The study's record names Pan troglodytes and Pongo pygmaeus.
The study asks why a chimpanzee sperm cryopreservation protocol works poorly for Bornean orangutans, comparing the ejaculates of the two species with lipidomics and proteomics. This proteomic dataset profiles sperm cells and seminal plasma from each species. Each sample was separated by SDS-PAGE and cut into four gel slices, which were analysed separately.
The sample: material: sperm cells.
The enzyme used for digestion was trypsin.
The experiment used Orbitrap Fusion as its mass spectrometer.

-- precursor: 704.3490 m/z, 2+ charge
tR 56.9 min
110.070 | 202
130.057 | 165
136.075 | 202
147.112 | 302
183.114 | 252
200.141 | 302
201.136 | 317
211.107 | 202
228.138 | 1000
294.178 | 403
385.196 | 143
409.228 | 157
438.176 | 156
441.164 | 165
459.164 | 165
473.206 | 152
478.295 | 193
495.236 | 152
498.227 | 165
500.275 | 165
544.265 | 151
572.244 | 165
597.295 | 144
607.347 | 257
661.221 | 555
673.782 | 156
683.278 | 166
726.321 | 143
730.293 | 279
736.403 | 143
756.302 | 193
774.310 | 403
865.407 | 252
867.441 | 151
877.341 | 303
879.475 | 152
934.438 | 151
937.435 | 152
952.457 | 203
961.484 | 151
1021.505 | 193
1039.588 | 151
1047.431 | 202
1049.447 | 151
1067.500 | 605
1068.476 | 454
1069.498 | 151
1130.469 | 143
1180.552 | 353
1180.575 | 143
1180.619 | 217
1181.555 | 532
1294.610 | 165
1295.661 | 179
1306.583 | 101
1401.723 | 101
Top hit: INLN[Deamidated]SEEEALFK
Chance of being right: 99%
Modifications: deamidation on N4; Theoretical neutral mass: 1406.6929 Da; Precursor error: -6.7 ppm; Share of listed intensity explained: 30%; Bonds covered: 8 of 11; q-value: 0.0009; Observed mass: 1406.683 Da; Residues the ladder does not order: S5-E7, A9-L10
Annotated peaks:
y1: 147.112
a2: 200.141
b2-17: 211.107
b2: 228.138
y2: 294.178
y4: 478.295
y5: 607.347
y8-18: 934.438
y8: 952.457
y9: 1067.500
y10: 1180.575
y11: 1294.610